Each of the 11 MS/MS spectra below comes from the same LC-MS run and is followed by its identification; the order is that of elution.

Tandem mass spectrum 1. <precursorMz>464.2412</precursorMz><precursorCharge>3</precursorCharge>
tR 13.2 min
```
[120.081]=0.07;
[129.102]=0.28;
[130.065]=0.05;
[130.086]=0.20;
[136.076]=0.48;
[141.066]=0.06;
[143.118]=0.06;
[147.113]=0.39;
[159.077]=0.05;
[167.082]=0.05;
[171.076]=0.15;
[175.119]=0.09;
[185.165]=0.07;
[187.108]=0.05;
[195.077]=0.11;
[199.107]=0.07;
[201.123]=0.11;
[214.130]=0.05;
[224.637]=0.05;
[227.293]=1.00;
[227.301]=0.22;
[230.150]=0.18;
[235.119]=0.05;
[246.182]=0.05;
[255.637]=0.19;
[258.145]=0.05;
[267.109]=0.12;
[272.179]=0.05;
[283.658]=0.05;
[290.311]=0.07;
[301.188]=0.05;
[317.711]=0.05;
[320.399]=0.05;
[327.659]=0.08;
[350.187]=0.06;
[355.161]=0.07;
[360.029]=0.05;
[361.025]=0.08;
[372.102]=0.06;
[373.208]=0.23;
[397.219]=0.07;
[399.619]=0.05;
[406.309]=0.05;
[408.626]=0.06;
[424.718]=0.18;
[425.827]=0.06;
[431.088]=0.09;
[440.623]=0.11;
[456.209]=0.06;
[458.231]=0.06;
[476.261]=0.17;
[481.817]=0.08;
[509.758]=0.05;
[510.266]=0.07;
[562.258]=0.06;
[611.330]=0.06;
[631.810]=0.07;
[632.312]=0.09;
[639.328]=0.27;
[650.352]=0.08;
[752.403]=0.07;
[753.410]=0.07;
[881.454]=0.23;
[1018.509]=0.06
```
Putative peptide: GRVYYLEHPEK [near certain, 99%]
Theoretical neutral mass: 1389.7041 Da
Source protein: Hyaluronan and proteoglycan link protein 3 (HAPLN3, Q96S86)
Measured neutral mass: 1389.702 Da
Annotation:
  129.102 y1-18
  130.086 y1-17
  136.076 imm(Y)
  147.113 y1
  187.108 y3^2
  214.130 b2
  255.637 y4^2
  258.145 y2-18
  373.208 y3
  458.231 y7^2
  476.261 b4
  509.758 b8^2
  510.266 y4
  611.330 a5
  639.328 b5
  752.403 b6
  881.454 b7
  1018.509 b8

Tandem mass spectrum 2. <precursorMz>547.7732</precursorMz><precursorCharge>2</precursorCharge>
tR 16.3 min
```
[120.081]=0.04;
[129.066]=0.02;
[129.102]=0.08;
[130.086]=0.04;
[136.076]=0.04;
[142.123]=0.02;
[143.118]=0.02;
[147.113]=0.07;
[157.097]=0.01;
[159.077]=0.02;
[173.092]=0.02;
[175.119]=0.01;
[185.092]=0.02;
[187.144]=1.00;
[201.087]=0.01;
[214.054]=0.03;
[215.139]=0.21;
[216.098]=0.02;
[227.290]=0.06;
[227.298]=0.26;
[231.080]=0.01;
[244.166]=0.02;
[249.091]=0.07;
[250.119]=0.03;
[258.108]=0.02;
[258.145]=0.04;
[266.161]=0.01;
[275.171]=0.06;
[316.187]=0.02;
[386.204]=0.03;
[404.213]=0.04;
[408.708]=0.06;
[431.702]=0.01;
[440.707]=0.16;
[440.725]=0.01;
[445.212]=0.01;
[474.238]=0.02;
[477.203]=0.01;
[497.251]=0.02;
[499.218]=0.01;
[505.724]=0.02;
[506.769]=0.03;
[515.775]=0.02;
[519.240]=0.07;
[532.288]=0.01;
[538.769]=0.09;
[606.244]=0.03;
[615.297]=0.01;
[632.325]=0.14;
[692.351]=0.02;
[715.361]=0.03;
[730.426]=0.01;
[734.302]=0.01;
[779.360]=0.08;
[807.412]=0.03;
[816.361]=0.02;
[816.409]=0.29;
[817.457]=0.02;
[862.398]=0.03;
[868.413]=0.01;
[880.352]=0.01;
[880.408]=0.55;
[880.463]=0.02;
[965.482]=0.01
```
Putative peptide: TITM[+15.9949]LDEQK [near certain, 99%]
Theoretical neutral mass: 1093.5325 Da
Source protein: Synaptosomal-associated protein 23 (SNAP23, O00161)
Measured neutral mass: 1093.532 Da
Annotation:
  129.102 y1-18
  130.086 y1-17
  147.113 y1
  187.144 a2
  215.139 b2
  231.080 internal TM[+15.9949]-18
  249.091 internal TM[+15.9949]
  258.108 internal EQ
  258.145 y2-17
  275.171 y2
  316.187 b3
  386.204 y3-18
  404.213 y3
  408.708 y7-64^2
  431.702 y7-18^2
  440.707 y7^2
  445.212 b4-18
  477.203 internal TM[+15.9949]LD
  497.251 y8^2
  515.775 precursor-64^2
  519.240 y4
  538.769 precursor-18^2
  615.297 y5-17
  632.325 y5
  715.361 y6-64
  779.360 y6
  816.409 y7-64
  862.398 y7-18
  880.408 y7

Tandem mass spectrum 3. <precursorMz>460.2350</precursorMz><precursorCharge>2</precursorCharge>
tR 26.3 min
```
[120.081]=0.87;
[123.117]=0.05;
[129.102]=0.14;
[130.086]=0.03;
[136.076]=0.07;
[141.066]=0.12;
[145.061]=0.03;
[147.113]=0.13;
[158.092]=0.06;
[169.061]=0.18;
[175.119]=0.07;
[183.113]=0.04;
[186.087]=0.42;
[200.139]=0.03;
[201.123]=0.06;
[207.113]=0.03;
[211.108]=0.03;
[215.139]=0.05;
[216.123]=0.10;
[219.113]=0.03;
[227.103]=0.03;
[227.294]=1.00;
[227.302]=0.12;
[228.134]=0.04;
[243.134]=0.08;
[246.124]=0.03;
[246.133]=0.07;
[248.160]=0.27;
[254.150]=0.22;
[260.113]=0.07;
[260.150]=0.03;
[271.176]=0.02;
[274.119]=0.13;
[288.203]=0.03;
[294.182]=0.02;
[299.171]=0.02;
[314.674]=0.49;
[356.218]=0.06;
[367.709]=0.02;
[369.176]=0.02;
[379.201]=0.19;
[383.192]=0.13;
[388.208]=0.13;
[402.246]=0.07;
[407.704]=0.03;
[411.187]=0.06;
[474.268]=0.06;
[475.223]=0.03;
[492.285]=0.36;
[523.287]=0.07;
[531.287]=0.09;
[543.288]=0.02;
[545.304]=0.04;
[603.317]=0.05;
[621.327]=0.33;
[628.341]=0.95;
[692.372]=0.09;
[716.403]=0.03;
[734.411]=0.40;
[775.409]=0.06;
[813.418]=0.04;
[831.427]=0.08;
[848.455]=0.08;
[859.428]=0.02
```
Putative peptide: GSFPENLR [near certain, 99%]
Theoretical neutral mass: 918.4559 Da
Source protein: HLA class II histocompatibility antigen gamma chain (CD74, P04233)
Measured neutral mass: 918.455 Da
Annotation:
  120.081 imm(F)
  145.061 b2
  158.092 y1-17
  175.119 y1
  271.176 y2-17
  274.119 b3-18
  288.203 y2
  314.674 y5^2
  379.201 y6-18^2
  388.208 y6^2
  402.246 y3
  531.287 y4
  628.341 y5
  775.409 y6
Likely interfering peptide: ANLEIMTK/2 at m/z 460.25, with y1 147.113, b2 186.087, y2 248.160, b3 299.171, y4 492.285, y5 621.327, y6 734.411, y7 848.455

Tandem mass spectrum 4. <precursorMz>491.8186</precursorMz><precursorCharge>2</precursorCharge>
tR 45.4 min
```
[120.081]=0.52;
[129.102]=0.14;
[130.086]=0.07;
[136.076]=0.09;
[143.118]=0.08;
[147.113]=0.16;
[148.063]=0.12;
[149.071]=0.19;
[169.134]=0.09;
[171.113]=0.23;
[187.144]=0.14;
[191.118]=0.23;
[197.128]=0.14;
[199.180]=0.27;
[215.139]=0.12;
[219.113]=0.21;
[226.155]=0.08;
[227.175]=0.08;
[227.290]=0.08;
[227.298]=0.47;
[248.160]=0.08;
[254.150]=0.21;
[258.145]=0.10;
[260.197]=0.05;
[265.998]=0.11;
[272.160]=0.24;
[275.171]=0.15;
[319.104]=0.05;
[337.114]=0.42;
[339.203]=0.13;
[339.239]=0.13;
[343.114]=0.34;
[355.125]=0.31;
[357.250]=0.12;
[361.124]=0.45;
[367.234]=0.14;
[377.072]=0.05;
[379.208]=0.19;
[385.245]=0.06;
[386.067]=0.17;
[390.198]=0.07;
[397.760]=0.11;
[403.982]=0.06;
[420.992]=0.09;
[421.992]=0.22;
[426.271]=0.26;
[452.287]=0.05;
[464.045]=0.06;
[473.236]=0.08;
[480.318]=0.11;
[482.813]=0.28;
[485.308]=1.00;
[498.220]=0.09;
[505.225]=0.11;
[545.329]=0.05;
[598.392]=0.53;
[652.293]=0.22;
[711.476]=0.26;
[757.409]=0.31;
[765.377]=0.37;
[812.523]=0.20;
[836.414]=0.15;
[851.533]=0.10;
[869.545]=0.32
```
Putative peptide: LGTLLPLQK [near certain, 99%]
Theoretical neutral mass: 981.6223 Da
Source protein: Leukocyte cell-derived chemotaxin-2 (LECT2, O14960)
Measured neutral mass: 981.623 Da
Annotation:
  129.102 y1-18
  130.086 y1-17
  143.118 a2
  147.113 y1
  171.113 b2
  254.150 b3-18
  258.145 y2-17
  272.160 b3
  275.171 y2
  339.203 internal PLQ
  357.250 a4
  367.234 b4-18
  385.245 b4
  397.760 y7-18^2
  426.271 y8-18^2
  452.287 internal LPLQ
  480.318 b5-18
  482.813 precursor-18^2
  485.308 y4
  598.392 y5
  711.476 y6
  812.523 y7
  851.533 y8-18
  869.545 y8
Likely interfering peptide: FALFDQDK/2 at m/z 492.25, with b2 219.113, y3 390.198, y4 505.225, y5 652.293, y6 765.377, y7 836.414

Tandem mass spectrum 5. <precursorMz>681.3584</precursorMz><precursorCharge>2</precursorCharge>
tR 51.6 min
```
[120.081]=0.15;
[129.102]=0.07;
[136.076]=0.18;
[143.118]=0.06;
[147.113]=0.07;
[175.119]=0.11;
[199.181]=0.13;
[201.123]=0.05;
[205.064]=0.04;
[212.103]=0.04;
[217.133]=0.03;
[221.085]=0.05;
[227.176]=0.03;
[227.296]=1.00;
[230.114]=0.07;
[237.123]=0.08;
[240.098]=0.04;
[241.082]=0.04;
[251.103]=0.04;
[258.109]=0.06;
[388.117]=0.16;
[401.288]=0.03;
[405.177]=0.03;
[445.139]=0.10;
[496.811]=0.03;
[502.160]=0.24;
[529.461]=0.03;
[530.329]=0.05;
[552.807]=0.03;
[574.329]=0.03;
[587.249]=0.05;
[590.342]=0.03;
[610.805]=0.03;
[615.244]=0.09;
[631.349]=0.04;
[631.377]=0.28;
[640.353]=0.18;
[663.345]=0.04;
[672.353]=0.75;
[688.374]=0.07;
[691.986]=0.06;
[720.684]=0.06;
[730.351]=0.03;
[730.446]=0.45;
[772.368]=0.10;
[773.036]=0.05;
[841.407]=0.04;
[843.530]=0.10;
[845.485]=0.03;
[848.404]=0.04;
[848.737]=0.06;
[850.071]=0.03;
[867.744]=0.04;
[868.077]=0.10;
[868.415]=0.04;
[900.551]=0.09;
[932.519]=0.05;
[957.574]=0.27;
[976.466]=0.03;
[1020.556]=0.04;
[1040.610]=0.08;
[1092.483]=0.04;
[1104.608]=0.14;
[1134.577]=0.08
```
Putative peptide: QEM[+15.9949]GGIVTELIR [near certain, 99%]
Theoretical neutral mass: 1360.7021 Da
Source protein: CD82 antigen (CD82, P27701)
Measured neutral mass: 1360.702 Da
Annotation:
  175.119 y1
  199.181 internal LI-28
  201.123 internal VT
  205.064 internal M[+15.9949]G
  227.176 internal LI
  230.114 a2
  240.098 b2-18
  241.082 b2-17
  258.109 b2
  388.117 b3-17
  401.288 y3
  445.139 b4-17
  502.160 b5-17
  530.329 y4
  552.807 y10^2
  615.244 b6-17
  631.377 y5
  672.353 precursor-18^2
  730.446 y6
  843.530 y7
  900.551 y8
  957.574 y9
  1040.610 y10-64
  1104.608 y10

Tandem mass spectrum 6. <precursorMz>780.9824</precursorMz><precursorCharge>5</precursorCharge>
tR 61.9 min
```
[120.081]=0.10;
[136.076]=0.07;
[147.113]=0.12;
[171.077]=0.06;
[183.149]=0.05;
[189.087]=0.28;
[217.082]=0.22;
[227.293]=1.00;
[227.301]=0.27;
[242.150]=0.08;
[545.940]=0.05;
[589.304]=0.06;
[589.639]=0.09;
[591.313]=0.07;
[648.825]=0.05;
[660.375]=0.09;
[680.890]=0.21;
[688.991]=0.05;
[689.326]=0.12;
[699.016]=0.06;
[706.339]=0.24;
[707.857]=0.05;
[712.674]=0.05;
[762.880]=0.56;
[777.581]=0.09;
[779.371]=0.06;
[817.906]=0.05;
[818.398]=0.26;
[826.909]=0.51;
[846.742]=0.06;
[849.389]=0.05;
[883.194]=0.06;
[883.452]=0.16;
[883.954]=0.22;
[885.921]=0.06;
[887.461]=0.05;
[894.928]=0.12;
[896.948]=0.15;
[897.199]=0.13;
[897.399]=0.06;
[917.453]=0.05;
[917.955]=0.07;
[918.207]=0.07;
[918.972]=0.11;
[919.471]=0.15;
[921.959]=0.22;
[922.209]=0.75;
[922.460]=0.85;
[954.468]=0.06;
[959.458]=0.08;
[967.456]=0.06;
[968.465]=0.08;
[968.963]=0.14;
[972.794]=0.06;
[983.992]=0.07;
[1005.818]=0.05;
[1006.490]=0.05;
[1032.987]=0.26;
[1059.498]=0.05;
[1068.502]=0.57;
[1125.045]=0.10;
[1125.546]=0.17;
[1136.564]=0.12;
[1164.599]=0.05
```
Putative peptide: SETGTRVGVVQYSHEGTFEAIQLDDERIDSLSSFK [very likely, 90%]
Theoretical neutral mass: 3899.8814 Da
Source protein: Collagen alpha-2(VI) chain (COL6A2, P12110)
Measured neutral mass: 3899.876 Da
Annotation:
  120.081 imm(F)
  136.076 imm(Y)
  147.113 y1
  189.087 a2
  217.082 b2
  242.150 internal IQ
  589.304 y15^3
  589.639 y15^3 isotope
  591.313 y10^2
  648.825 y11^2
  688.991 b19^3
  706.339 y12^2
  712.674 b20^3
  762.880 y13^2
  777.581 precursor-17^5
  817.906 y14-18^2
  818.398 y14-17^2
  826.909 y14^2
  883.452 y15^2
  883.954 y15^2 isotope
  885.921 b17-18^2
  887.461 b9
  894.928 b17^2
  918.972 y16^2
  919.471 y16^2 isotope
  959.458 b18-18^2
  968.465 b18^2
  968.963 b18^2 isotope
  1032.987 b19^2
  1059.498 b20-18^2
  1068.502 b20^2
  1125.045 b21^2
  1125.546 b21^2 isotope
  1164.599 y10-17

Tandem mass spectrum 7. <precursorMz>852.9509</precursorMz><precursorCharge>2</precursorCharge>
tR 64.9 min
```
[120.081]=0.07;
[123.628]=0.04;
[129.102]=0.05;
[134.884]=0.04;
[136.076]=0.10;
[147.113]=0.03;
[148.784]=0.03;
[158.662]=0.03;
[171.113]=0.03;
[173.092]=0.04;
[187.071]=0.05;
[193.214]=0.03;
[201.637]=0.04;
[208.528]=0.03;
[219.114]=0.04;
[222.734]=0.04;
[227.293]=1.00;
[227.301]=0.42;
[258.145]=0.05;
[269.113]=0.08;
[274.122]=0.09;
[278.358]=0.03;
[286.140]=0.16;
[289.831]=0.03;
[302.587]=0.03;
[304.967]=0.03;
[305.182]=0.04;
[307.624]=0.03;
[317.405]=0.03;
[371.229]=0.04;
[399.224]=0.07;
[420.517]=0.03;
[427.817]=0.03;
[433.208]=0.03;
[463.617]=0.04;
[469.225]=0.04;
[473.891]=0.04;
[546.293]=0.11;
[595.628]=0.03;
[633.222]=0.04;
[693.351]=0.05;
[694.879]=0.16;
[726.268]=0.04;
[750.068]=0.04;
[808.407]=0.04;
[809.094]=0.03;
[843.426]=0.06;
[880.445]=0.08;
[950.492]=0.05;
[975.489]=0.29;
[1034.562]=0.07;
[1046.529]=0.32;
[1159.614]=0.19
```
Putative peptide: ADVLFIAPREPGAVSY [very likely, 90%]
Theoretical neutral mass: 1703.8883 Da
Source protein: Nicastrin (NCSTN, Q92542)
Measured neutral mass: 1703.887 Da
Annotation:
  120.081 imm(F)
  136.076 imm(Y)
  187.071 b2
  258.145 a3
  269.113 y2
  286.140 b3
  371.229 a4
  399.224 b4
  546.293 b5
  975.489 y9
  1046.529 y10
  1159.614 y11

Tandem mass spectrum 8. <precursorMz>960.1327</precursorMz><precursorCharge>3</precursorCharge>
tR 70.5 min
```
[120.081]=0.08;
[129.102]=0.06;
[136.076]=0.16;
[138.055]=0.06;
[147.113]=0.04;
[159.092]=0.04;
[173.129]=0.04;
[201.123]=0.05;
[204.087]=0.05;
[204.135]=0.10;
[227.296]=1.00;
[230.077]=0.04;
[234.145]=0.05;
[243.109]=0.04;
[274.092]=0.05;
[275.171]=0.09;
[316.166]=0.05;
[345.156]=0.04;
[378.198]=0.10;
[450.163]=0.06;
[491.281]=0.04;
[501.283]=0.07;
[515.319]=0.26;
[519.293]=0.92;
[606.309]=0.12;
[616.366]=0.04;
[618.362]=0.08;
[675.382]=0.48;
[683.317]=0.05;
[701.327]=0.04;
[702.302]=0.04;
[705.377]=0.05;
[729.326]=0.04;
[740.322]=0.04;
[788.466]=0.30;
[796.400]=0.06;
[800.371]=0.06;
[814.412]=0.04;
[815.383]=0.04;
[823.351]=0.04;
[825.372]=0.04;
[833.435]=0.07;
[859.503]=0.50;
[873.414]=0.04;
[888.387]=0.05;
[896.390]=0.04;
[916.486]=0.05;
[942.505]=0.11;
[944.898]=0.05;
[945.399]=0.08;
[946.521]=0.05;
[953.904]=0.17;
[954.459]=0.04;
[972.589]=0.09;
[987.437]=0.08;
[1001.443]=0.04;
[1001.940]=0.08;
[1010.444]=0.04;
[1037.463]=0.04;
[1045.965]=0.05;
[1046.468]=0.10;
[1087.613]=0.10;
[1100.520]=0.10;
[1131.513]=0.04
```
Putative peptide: FGSAMAHLGDLNQDGYNDIAIGVPFAGK [near certain, 99%]
Theoretical neutral mass: 2877.3756 Da
Source protein: Integrin alpha-8 (ITGA8, P53708)
Measured neutral mass: 2877.376 Da
Annotation:
  120.081 imm(F)
  129.102 y1-18
  136.076 imm(Y)
  147.113 y1
  204.135 y2
  230.077 internal ND
  243.109 internal NQ
  275.171 y3
  316.166 internal PFA
  345.156 b4-18
  450.163 internal DGYN
  519.293 y5
  618.362 y6
  675.382 y7
  702.302 b7
  729.326 b14^2
  788.466 y8
  815.383 b8
  859.503 y9
  896.390 b17^2
  944.898 b18-18^2
  945.399 b18-17^2
  953.904 b18^2
  954.459 precursor-17^3
  972.589 y10
  987.437 b10
  1001.443 b19-18^2
  1001.940 b19-17^2
  1010.444 b19^2
  1045.965 b20^2
  1046.468 b20^2 isotope
  1087.613 y11
  1100.520 b11

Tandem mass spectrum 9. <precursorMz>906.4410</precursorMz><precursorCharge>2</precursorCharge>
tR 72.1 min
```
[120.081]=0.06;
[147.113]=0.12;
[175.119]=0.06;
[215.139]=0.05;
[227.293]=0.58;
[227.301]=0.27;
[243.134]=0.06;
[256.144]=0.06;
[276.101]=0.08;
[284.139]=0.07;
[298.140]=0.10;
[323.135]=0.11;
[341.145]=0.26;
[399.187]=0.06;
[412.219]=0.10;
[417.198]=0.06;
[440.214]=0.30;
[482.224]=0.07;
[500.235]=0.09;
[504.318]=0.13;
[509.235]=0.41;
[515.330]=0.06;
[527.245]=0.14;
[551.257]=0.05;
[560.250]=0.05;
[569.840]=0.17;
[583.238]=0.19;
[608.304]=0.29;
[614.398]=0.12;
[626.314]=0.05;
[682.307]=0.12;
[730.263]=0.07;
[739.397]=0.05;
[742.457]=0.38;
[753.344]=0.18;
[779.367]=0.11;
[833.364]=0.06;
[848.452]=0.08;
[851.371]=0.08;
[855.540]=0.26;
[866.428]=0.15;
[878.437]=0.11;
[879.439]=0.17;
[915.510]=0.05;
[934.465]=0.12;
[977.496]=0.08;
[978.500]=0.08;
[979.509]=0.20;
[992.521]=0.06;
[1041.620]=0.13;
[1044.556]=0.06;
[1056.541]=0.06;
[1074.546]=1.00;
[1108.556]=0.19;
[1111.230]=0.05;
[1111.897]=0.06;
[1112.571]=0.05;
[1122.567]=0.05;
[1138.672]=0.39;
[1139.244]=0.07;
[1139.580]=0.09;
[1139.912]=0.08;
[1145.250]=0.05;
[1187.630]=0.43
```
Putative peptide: DSITTWEILAVSM[+15.9949]SDK [near certain, 99%]
Theoretical neutral mass: 1810.8659 Da
Source protein: Complement C3 (C3, P01024)
Measured neutral mass: 1810.867 Da
Annotation:
  147.113 y1
  298.140 b3-18
  399.187 b4-18
  417.198 b4
  500.235 b5-18
  583.238 y5
  682.307 y6
  753.344 y7
  833.364 b7
  866.428 y8
  915.510 y9-64
  979.509 y9
  1044.556 y10-64
  1108.556 y10
  1112.571 b10-18

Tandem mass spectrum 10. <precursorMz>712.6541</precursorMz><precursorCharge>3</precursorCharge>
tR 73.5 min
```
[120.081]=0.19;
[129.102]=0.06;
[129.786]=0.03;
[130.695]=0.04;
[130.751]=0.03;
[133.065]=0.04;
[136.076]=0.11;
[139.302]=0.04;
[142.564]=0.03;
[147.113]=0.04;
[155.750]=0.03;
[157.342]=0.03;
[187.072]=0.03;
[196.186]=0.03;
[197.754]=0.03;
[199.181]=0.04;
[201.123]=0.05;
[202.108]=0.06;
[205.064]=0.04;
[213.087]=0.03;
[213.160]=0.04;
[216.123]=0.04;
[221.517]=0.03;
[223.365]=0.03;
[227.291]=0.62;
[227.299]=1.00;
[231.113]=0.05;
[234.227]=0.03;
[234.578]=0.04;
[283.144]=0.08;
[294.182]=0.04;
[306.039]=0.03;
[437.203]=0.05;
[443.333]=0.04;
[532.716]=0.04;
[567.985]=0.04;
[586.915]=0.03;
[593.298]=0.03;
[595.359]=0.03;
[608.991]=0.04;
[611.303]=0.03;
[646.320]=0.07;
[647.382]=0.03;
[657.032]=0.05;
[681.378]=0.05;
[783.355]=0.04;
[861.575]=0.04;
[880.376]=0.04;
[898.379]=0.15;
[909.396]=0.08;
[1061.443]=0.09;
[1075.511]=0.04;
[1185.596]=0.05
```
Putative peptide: GPDDILLGM[+15.9949]FYDTDDASFK [very likely, 90%]
Theoretical neutral mass: 2134.9405 Da
Measured neutral mass: 2134.940 Da
Annotation:
  120.081 imm(F)
  129.102 y1-18
  136.076 imm(Y)
  147.113 y1
  294.182 y2
  593.298 b6-18
  611.303 b6
  783.355 y7
  880.376 y8-18
  898.379 y8
  1061.443 y9
  1075.511 b10

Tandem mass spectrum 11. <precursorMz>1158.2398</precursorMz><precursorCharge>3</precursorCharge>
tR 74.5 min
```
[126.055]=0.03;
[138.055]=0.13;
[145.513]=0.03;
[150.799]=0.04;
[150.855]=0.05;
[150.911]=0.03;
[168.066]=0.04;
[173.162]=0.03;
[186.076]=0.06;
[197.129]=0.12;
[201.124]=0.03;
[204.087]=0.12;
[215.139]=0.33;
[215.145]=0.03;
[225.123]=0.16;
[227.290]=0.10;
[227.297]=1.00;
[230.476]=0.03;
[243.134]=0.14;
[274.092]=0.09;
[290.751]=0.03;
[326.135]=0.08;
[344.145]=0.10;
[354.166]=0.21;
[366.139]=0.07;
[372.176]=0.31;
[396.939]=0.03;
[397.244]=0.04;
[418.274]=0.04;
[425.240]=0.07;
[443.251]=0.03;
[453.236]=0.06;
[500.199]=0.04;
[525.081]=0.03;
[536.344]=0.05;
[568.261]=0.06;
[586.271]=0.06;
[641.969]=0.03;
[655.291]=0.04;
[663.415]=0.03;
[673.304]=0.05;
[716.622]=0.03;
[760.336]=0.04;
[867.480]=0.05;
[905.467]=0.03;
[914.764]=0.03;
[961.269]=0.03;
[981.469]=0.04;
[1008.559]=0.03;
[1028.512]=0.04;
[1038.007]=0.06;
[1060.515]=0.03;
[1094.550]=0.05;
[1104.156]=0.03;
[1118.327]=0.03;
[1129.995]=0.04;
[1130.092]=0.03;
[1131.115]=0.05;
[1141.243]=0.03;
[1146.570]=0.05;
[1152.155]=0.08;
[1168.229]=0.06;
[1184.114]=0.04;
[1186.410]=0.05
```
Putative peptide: EIEVDSSPSVLEILDTAGTEQFASM[+15.9949]RDLYIK [very likely, 90%]
Theoretical neutral mass: 3471.6967 Da
Measured neutral mass: 3471.698 Da
Annotation:
  215.139 a2
  225.123 b2-18
  243.134 b2
  326.135 internal EVD-18
  344.145 internal EVD
  354.166 b3-18
  372.176 b3
  397.244 internal PSVL
  443.251 internal ILDT
  453.236 b4-18
  536.344 y4
  568.261 b5-18
  586.271 b5
  655.291 b6-18
  673.304 b6
  760.336 b7
  981.469 y17^2
  1038.007 y18^2
  1094.550 y19^2

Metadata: The sample was taken from Homo sapiens. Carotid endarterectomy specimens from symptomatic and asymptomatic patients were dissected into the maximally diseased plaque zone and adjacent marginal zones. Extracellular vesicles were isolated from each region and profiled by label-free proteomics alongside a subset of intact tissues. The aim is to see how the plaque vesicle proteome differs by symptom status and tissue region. The digest was prepared with trypsin. Setup: Orbitrap Exploris 480, HCD.